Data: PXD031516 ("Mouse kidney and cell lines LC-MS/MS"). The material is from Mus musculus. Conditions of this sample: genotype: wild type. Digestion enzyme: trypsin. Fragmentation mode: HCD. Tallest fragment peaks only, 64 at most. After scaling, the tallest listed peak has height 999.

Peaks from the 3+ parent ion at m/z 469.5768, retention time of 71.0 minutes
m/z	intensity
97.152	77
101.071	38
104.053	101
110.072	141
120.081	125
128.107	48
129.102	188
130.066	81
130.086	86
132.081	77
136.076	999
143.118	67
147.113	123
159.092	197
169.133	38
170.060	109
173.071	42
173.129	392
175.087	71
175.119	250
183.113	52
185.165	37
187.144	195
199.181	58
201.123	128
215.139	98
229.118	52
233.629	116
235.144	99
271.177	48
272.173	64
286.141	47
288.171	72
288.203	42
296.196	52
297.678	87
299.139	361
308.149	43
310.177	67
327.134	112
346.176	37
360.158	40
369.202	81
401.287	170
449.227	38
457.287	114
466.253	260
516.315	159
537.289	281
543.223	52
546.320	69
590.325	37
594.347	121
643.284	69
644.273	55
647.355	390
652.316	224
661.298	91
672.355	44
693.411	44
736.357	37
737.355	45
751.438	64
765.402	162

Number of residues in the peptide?
It has 12 residues.

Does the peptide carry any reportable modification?
No, there is none to report.

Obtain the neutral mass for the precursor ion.
M = (m/z − 1.00728) × 3 = 1405.709 Da.

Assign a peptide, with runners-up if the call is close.
KEMGNTVMDIIR (almost certain)

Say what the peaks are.
104.05 immonium M, 175.12 y1, 271.18 y2-NH3, 288.20 y2, 401.29 y3, 516.32 y4, 543.22 b5-NH3, 643.28 b6-H2O, 644.27 b6-NH3, 647.36 y5, 661.30 b6

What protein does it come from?
CD82 antigen (Cd82, P40237), residues 115 to 126.

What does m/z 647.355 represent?
The signal at m/z 647.355 corresponds to y5, namely the last 5 residues (MDIIR), charge 1+.

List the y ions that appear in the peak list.
y1, y2, y3, y4 and y5.